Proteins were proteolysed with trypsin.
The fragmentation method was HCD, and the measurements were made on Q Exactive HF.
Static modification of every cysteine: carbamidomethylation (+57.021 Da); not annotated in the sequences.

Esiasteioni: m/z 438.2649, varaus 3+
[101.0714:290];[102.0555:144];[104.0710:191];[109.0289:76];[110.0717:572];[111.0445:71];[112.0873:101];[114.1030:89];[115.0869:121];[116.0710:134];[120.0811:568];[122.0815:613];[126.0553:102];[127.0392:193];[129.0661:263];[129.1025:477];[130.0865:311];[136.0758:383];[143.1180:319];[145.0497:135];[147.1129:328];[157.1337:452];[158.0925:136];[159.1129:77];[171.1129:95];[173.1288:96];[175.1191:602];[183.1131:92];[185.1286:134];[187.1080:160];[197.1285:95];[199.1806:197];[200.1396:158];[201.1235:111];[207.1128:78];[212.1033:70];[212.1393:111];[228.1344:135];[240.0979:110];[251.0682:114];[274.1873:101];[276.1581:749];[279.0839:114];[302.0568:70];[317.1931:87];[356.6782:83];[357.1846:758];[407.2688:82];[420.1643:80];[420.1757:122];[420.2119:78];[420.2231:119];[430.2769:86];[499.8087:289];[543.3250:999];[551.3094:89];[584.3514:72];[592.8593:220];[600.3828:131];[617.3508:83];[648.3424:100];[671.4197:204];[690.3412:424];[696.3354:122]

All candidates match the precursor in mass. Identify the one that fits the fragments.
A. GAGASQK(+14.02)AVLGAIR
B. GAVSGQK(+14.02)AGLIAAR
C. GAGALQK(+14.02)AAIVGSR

B. The matched b and y ions number 3 for A, 11 for B and 3 for C.

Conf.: 90%
Annotation: y1 = 175.1191, y3 = 317.1931, y4 = 430.2769, y6 = 600.3828, y7 = 671.4197, y8(2+) = 407.2688, y10(2+) = 499.8087, y11(2+) = 543.3250, y12(2+) = 592.8593, b2 = 129.0661, b3 = 228.1344, y1-17 = 158.0925, y12-17(2+) = 584.3514, a2 = 101.0714, a3 = 200.1396, imm(R-17) = 112.0873